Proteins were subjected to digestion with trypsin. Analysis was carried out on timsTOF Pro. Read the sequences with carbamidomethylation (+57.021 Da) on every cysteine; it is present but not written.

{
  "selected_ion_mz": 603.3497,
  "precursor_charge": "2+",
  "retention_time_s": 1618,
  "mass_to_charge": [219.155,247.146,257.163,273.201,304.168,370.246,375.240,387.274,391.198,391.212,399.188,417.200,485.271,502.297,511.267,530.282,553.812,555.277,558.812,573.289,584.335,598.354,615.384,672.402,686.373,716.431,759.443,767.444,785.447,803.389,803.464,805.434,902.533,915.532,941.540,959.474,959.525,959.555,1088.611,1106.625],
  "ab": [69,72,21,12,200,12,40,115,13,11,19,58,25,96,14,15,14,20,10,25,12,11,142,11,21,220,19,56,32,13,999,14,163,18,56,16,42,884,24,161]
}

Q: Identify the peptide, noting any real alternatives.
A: {"VFGVSTLDIVR": "99%"}

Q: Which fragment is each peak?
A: y3 387.274, y4 502.297, y5 615.384, y6 716.431, y7 803.464, y8 902.533, y9 959.555, y10 1106.625, y10^2 553.812, b2 247.146, b3 304.168, y2-17 257.163, y3-17 370.246, y4-17 485.271, y5-17 598.354, y7-18 785.447, y9-18 941.540, y10-18 1088.611, internal-FGVS 391.198, internal-STLD 417.200

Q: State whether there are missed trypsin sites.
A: There are none.

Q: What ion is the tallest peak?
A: Assignment for m/z 803.464: y7, i.e. the last 7 residues (STLDIVR), charge 1+.

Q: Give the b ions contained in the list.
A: b2 and b3.